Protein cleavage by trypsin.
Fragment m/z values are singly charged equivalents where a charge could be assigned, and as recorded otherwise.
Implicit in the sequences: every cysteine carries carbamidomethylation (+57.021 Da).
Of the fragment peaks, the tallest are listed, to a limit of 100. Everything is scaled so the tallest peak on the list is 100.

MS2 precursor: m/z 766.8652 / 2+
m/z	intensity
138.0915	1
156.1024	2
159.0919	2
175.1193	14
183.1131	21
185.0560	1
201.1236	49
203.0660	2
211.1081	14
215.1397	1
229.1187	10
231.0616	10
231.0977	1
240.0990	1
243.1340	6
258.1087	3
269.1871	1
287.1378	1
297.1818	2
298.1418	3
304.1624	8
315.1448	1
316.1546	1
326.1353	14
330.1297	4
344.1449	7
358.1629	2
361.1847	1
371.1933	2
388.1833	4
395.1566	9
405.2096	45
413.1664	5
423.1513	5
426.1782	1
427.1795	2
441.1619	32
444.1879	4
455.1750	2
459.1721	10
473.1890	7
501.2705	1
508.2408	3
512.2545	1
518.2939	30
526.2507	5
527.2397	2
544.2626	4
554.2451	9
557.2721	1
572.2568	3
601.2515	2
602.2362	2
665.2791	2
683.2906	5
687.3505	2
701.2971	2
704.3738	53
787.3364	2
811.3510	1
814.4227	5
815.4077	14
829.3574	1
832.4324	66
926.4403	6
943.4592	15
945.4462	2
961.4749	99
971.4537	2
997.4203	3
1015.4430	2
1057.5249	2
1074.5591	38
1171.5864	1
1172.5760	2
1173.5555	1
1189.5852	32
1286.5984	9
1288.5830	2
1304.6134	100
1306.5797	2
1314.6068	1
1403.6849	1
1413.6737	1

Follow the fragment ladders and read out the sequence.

The precursor is at m/z 766.8652, its charge is 2+, and its neutral mass is 1531.716 Da.

y ions in order from the C-terminus, measured from water plus a proton (19.018):
y1 175.1193: +156.1015 = R
y2 304.1624: +129.0431 = E
y3 405.2096: +101.0472 = T
y4 518.2939: +113.0843 = L/I
y5 704.3738: +186.0799 = W
y6 832.4324: +128.0586 = Q
y7 961.4749: +129.0425 = E
y8 1074.5591: +113.0842 = L/I
y9 1189.5852: +115.0261 = D
y10 1304.6134: +115.0282 = D
y11 1403.6849: +99.0715 = V
The last y ion falls 129.04 short of MH+, which corresponds to E

In the b series, reading runs from the N-terminus and begins at a proton (1.007):
b2 229.1187: +228.1114 = possibly D + L/I, or E + V, or M + P
b3 344.1449: +115.0262 = D
b4 459.1721: +115.0272 = D
b5 572.2568: +113.0847 = L/I
b6 701.2971: +129.0403 = E
b7 829.3574: +128.0603 = Q
b8 1015.4430: +186.0856 = W

So the match is EVDDLEQWITER, and its mass works out to 1531.715 Da. The steps do not tell L from I, so the letters chosen there are not shown by the ladders.

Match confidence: 99%
Assigned peaks:
mz,ion
1304.61,y(10)
961.47,y(7)
832.43,y(6)
704.37,y(5)
201.12,a(2)
405.21,y(3)
1074.56,y(8)
1189.59,y(9)
441.16,b(4)-H2O
518.29,y(4)
943.46,y(7)-H2O
326.14,b(3)-H2O
175.12,y(1)
815.41,y(6)-NH3
211.11,b(2)-H2O
459.17,b(4)
231.06,int DD
229.12,b(2)
554.25,b(5)-H2O
1286.60,y(10)-H2O
304.16,y(2)
473.19,int DDLE
344.14,b(3)
243.13,int LE
814.42,y(6)-H2O
683.29,b(6)-H2O
330.13,int VDD
544.26,a(5)
388.18,y(3)-NH3
444.19,int EQW
997.42,b(8)-H2O
572.26,b(5)
258.11,int EQ
687.35,y(5)-NH3
1015.44,b(8)
1057.52,y(8)-NH3
358.16,int DLE
701.30,b(6)
371.19,int LEQ
203.07,int DD-CO
159.09,W immonium
1403.68,y(11)
316.15,a(3)
315.14,int QW
426.18,int EQW-H2O
231.10,int TE
240.10,int EQ-H2O
557.27,int LEQW
501.27,y(4)-NH3
829.36,b(7)
215.14,int IT
287.14,y(2)-NH3
811.35,b(7)-H2O
1171.59,y(9)-H2O